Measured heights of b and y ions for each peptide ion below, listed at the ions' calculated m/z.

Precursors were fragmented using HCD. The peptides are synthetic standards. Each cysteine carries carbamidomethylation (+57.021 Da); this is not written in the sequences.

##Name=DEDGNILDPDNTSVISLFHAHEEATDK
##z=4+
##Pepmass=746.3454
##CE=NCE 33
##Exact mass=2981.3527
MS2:
749.370[100] "y13 2+"
644.252[86] "b6"
692.828[85] "y12 2+"
842.420[74] "y15 2+"
245.077[61] "b2"
1037.465[61] "y9"
900.406[60] "y8"
829.369[58] "y7"
1056.006[56] "y19 2+"
1184.533[51] "y10"
798.904[51] "y14 2+"
531.168[51] "b5"
1384.649[47] "y12"
949.966[47] "y17 2+"
147.113[40] "y1"
704.340[38] "y19 3+"
519.236[32] "y9 2+"
592.770[31] "y10 2+"
1497.733[27] "y13"
1007.479[26] "y18 2+"
360.104[26] "b3"
892.944[25] "y16 2+"
262.140[24] "y2"
692.310[22] "y6"
563.267[22] "y5"
434.225[21] "y4"
363.187[19] "y3"
649.312[19] "y11 2+"
1297.617[16] "y11"
1113.519[13] "y20 2+"
757.336[13] "b7"
872.363[11] "b8"
417.125[11] "b4"
1170.061[10] "y21 2+"
742.682[6] "y20 3+"
1596.802[5] "y14"

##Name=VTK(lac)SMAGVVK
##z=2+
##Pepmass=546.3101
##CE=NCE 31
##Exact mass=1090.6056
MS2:
691.381[100] "y7"
201.123[67] "b2"
496.776[57] "y9 2+"
891.497[52] "y8"
147.113[49] "y1"
446.252[32] "y8 2+"
992.544[27] "y9"
246.181[23] "y2"
402.271[17] "y4"
473.308[16] "y5"
604.349[14] "y6"
488.271[11] "b4"
345.250[9] "y3"
747.371[5] "b7"
846.439[3] "b8"
619.312[3] "b5"
401.239[2] "b3"
423.723[2] "b8 2+"
690.349[1] "b6"
346.194[1] "y7 2+"

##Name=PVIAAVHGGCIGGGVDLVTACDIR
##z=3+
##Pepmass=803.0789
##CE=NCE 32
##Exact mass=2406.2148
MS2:
735.345[100] "y6"
197.128[96] "b2"
834.414[82] "y7"
288.203[74] "y2"
1062.525[61] "y9"
175.119[57] "y1"
730.869[43] "b16 2+"
634.298[35] "y5"
563.261[30] "y4"
310.213[26] "b3"
947.498[25] "y8"
1246.636[23] "b14"
623.822[22] "b14 2+"
1106.054[19] "y22 2+"
688.414[18] "b7"
595.311[16] "b13 2+"
551.355[16] "b6"
1049.512[15] "y21 2+"
962.488[14] "b10"
1332.658[12] "y13"
381.250[12] "b4"
452.287[11] "b5"
481.747[10] "b10 2+"
928.941[10] "y18 2+"
638.322[9] "y12 2+"
609.811[9] "y11 2+"
1132.593[8] "b12"
1075.572[7] "b11"
1275.636[7] "y12"
1218.615[7] "y11"
1161.593[6] "y10"
403.230[6] "y3"
1189.615[6] "b13"
978.475[5] "y19 2+"
1460.731[5] "b16"
745.436[5] "b8"
581.300[5] "y10 2+"
1345.704[4] "b15"
887.469[4] "b19 2+"
673.356[3] "b15 2+"
1155.588[3] "y23 2+"
282.134[3] "y4 2+"
566.800[3] "b12 2+"
373.221[2] "b8 2+"
860.411[1] "y17 2+"
802.457[1] "b9"
1856.874[1] "y18"
1573.816[1] "b17"
1445.742[1] "y14"

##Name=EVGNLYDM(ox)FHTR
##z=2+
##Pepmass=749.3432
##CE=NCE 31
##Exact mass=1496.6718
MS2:
175.119[100] "y1"
276.167[67] "y2"
985.420[61] "y7"
822.356[58] "y6"
707.329[53] "y5"
413.226[41] "y3"
229.118[40] "b2"
560.294[34] "y4"
400.183[20] "b4"
1269.568[17] "y10"
513.267[15] "b5"
549.755[15] "y8 2+"
1098.504[14] "y8"
493.213[14] "y7 2+"
635.288[12] "y10 2+"
286.140[11] "b3"
684.822[5] "y11 2+"
676.330[5] "b6"
1085.461[3] "b9"

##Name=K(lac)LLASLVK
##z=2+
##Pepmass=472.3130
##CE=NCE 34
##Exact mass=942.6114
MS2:
630.419[100] "y6"
517.334[37] "y5"
743.503[36] "y7"
314.207[27] "b2"
147.113[27] "y1"
246.181[27] "y2"
427.292[20] "b3"
446.297[19] "y4"
359.265[11] "y3"
498.329[6] "b4"
585.361[5] "b5"
698.445[2] "b6"

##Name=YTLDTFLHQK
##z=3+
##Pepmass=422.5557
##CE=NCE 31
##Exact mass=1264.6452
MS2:
147.113[100] "y1"
888.457[89] "y7"
387.219[57] "y6 2+"
412.230[57] "y3"
444.732[44] "y7 2+"
525.314[41] "y4"
265.118[38] "b2"
773.430[35] "y6"
672.383[31] "y5"
501.274[25] "y8 2+"
551.798[25] "y9 2+"
275.171[24] "y2"
206.619[6] "y3 2+"
1001.541[5] "y8"
493.229[5] "b4"
263.161[4] "y4 2+"
594.277[4] "b5"
854.429[3] "b7"
560.277[3] "b9 2+"
741.345[1] "b6"

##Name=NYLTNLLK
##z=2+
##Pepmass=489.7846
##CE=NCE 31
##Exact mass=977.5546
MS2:
701.456[100] "y6"
588.372[74] "y5"
147.113[36] "y1"
278.114[22] "b2"
260.197[19] "y2"
487.324[15] "y4"
391.198[12] "b3"
373.281[8] "y3"
244.166[7] "y4 2+"
864.519[7] "y7"
719.372[3] "b6"
432.763[2] "y7 2+"
351.231[2] "y6 2+"
606.288[1] "b5"
294.689[1] "y5 2+"
492.245[1] "b4"

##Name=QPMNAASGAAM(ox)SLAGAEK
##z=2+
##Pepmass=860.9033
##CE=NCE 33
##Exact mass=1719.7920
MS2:
1108.530[100] "y12"
475.251[87] "y5"
404.214[73] "y4"
1179.567[70] "y13"
1021.498[53] "y11"
147.113[53] "y1"
675.367[36] "y7"
1364.647[31] "y15"
588.335[31] "y6"
347.193[30] "y3"
1495.688[26] "y16"
1250.604[23] "y14"
276.155[21] "y2"
226.119[21] "b2"
964.477[19] "y10"
357.159[19] "b3"
893.440[18] "y9"

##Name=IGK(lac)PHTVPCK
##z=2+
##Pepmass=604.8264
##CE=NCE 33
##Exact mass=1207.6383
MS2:
371.229[100] "b3"
805.457[40] "b7"
147.113[21] "y1"
548.284[17] "y9 2+"
531.774[17] "b9 2+"
706.388[14] "b6"
419.716[9] "y7 2+"
171.113[7] "b2"
1095.562[4] "y9"
403.232[3] "b7 2+"
902.509[2] "b8"
353.698[2] "b6 2+"
451.758[2] "b8 2+"
468.282[2] "b4"

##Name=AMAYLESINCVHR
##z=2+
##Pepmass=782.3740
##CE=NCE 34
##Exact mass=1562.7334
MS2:
1014.479[100] "y8"
885.436[60] "y7"
203.085[57] "b2"
1127.563[53] "y9"
274.122[48] "b3"
175.119[47] "y1"
685.320[24] "y5"
1290.626[20] "y10"
798.404[19] "y6"
1361.663[14] "y11"
312.178[9] "y2"
437.185[8] "b4"
411.246[5] "y3"
443.222[5] "y7 2+"
507.743[5] "y8 2+"

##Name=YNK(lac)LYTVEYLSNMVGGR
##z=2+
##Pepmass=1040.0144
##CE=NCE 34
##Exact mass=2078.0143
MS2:
478.230[100] "b3"
1488.715[86] "y13"
1325.652[80] "y12"
1125.536[66] "y10"
996.493[40] "y9"
1224.604[35] "y11"
720.346[30] "y7"
1601.799[29] "y14"
175.119[26] "y1"
833.430[20] "y8"
289.162[19] "y3"
232.140[13] "y2"
278.114[13] "b2"
388.230[11] "y4"
633.314[9] "y6"
519.271[8] "y5"
591.314[7] "b4"
1801.915[3] "y15"
754.377[3] "b5"
1083.536[3] "b8"

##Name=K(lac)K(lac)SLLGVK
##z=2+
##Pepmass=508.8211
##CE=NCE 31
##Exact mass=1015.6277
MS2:
616.403[100] "y6"
147.113[76] "y1"
303.203[41] "y3"
401.239[37] "b2"
816.519[26] "y7"
416.287[18] "y4"
488.271[15] "b3"
246.181[13] "y2"
601.356[10] "b4"
529.371[7] "y5"
714.440[5] "b5"
408.763[1] "y7 2+"
870.529[1] "b7"
386.234[1] "b6 2+"